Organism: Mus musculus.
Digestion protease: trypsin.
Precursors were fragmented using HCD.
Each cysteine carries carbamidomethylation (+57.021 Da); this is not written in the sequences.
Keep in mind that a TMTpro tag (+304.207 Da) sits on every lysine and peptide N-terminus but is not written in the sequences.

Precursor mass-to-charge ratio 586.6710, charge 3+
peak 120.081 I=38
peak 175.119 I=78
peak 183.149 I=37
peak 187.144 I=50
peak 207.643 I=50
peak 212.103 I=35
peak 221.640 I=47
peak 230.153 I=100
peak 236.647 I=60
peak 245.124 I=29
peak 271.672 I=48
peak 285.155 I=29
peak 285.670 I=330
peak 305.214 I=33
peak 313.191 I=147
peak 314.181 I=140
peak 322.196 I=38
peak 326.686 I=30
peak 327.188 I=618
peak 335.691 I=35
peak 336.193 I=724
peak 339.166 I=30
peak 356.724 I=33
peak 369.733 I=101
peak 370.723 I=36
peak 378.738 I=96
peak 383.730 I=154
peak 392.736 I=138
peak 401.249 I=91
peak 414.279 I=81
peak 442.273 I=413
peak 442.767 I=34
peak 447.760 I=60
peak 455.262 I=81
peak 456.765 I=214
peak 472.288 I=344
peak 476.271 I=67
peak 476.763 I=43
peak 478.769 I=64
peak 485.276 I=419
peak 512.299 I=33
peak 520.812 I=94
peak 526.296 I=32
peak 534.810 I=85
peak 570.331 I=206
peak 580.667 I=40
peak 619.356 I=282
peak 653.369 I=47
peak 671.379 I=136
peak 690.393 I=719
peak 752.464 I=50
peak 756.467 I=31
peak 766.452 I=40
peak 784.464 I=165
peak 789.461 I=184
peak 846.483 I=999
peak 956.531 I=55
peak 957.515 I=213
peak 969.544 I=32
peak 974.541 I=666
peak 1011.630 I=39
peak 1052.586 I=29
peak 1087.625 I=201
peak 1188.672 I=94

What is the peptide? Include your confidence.
HQTLQGVAFPISR
Confidence: firm

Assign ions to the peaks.
120.081: immonium F, 175.119: y1, 221.640: b1^2+, 236.647: y4^2+, 245.124: y2-NH3, 285.155: int QGV, 285.670: b2^2+, 305.214: whole tag, 327.188: b3-H2O^2+, 336.193: b3^2+, 383.730: b4-H2O^2+, 392.736: b4^2+, 414.279: a1, 442.273: b1, 447.760: b5-H2O^2+, 455.262: y4-NH3, 456.765: b5^2+, 472.288: y4, 476.271: b6-H2O^2+, 476.763: b6-NH3^2+, 478.769: y9-H2O^2+, 485.276: b6^2+, 526.296: b7-NH3^2+, 534.810: b7^2+, 570.331: b2, 580.667: precursor-H2O^3+, 619.356: y5, 653.369: b3-H2O, 671.379: b3, 690.393: y6, 756.467: a4, 766.452: b4-H2O, 784.464: b4, 789.461: y7, 846.483: y8, 956.531: y9-H2O, 957.515: y9-NH3, 969.544: b6, 974.541: y9, 1087.625: y10, 1188.672: y11

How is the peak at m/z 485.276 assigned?
The peak at m/z 485.276 comes from b6^2+, that is, the first 6 residues (HQTLQG), charge 2+.

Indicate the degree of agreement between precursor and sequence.
The expected m/z is 586.6709, making the error +0.2 ppm.

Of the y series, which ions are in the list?
y1, y4, y5, y6, y7, y8, y9, y10 and y11.

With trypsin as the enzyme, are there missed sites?
No site was missed.